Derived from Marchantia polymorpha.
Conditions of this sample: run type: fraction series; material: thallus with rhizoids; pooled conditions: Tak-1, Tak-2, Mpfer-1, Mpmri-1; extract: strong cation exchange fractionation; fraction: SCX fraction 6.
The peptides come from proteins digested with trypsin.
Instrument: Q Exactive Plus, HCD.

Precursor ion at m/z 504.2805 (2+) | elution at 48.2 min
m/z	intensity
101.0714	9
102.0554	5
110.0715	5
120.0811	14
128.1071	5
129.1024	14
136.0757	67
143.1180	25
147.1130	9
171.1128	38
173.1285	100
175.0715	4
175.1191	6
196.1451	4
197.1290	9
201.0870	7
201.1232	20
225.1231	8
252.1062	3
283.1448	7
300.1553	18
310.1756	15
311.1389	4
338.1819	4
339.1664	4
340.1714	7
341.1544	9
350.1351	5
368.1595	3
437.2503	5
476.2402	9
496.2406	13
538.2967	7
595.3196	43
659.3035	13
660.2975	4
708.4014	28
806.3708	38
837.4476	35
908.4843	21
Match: VAELGTVYR
Confidence: 99%
PTMs: none
Monoisotopic mass: 1006.5447 Da
Error: +1.7 ppm
Intensity explained: 67%
Measured neutral mass: 1006.546 Da
Fragment matches:
  175.1191 y(1)
  338.1819 y(2)
  437.2503 y(3)
  538.2967 y(4)
  595.3196 y(5)
  708.4014 y(6)
  837.4476 y(7)
  908.4843 y(8)
  171.1128 b(2)
  300.1553 b(3)
  143.1180 a(2)
  173.1285 int TV-CO
  201.0870 int AE
  201.1232 int TV
  102.0554 imm E
  136.0757 imm Y